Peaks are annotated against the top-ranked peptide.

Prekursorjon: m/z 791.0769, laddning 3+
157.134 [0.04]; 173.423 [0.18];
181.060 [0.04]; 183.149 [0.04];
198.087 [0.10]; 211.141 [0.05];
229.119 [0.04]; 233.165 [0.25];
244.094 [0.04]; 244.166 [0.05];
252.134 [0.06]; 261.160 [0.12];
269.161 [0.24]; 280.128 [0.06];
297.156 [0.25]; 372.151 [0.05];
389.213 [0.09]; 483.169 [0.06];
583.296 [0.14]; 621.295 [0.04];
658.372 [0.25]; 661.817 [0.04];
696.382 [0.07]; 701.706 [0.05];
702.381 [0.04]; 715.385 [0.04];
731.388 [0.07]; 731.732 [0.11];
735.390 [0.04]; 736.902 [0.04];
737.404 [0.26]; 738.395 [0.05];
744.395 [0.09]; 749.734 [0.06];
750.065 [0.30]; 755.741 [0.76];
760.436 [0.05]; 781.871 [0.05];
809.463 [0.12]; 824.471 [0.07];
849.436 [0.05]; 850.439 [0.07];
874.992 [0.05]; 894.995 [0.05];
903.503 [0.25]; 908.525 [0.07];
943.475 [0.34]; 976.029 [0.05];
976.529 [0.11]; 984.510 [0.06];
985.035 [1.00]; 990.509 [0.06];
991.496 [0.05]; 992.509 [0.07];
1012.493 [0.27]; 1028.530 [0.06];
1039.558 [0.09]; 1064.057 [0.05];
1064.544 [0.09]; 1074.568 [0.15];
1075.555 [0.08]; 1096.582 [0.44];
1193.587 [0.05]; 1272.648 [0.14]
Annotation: 389.21 y5; 583.30 y7; 696.38 y8; 809.46 y9; 824.47 y16++; 874.99 y17++; 895.00 y18-NH3++; 903.50 y18++; 908.53 y10; 976.03 y19-H2O++; 976.53 y19-NH3++; 985.04 y19++; 1075.56 b20-H2O++
Rank 1: [Acetyl]-M[Oxidation]NVYGTEQIRNVVLLGHGGAGK (fairly confident, 90%)
PTMs: acetylation on the N-terminus and oxidation on M1; Molecular formula: C102H167N31O32S; Error: -1.1 ppm; Explained intensity: 26%; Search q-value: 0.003; Measured neutral mass: 2370.209 Da

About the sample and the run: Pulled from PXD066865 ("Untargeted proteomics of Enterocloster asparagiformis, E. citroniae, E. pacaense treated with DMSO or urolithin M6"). Sample details: material: cell lysate; treatment: vehicle (DMSO); time: 4 h. Digestion was done with trypsin. Acquired on Orbitrap Fusion.